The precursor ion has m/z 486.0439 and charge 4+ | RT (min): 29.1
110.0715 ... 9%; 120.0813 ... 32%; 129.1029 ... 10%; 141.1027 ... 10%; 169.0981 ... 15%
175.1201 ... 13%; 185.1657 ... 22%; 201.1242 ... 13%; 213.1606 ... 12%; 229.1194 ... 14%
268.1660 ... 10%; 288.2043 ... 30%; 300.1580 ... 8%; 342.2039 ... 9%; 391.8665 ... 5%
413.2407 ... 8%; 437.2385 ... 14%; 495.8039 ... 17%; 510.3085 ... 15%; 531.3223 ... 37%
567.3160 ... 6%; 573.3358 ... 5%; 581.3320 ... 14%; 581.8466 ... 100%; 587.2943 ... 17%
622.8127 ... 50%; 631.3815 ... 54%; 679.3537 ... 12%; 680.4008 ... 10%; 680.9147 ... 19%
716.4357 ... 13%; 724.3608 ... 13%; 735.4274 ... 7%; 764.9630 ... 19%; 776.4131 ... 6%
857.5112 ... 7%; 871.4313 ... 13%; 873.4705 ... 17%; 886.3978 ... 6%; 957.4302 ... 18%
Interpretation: IDLAPAVVTAVRPVGLGHR (99%)
Modified residues: none
Formula: C87H149N27O23
Precursor mass error: +7.5 ppm
Explained intensity: 59%
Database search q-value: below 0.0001
Species: Nitratidesulfovibrio vulgaris
Stretches of unproven order: I1-D2, V11-R12, P13-H18
What each peak is:
| m/z | ion |
|---|---|
| 175.1201 | y1 +R |
| 735.4274 | y7 |
| 495.8039 | y9^2+ +VR |
| 531.3223 | y10^2+ +A |
| 581.8466 | y11^2+ +T |
| 631.3815 | y12^2+ +V |
| 680.9147 | y13^2+ +V |
| 716.4357 | y14^2+ +A |
| 764.9630 | y15^2+ +P |
| 510.3085 | y15^3+ |
| 229.1194 | b2 +ID |
| 342.2039 | b3 +L |
| 413.2407 | b4 +A |
| 581.3320 | b6 +PA |
| 680.4008 | b7 +V |
| 573.3358 | y11-17^2+ |
| 201.1242 | a2 |
| 141.1027 | int(AP-28) |
| 169.0981 | int(AP) |
| 268.1660 | int(PAV) |
| 300.1580 | int(DLA) |
| 110.0715 | immonium H |

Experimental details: Species in the dataset: Nitratidesulfovibrio vulgaris str. Hildenborough and Methanococcus maripaludis S2. Experimental condition: material: whole cells; medium: CCMA medium, anaerobic, 37 °C; time: stationary phase. Cleavage enzyme: trypsin. Which instrument and fragmentation? Orbitrap Exploris 480 and HCD.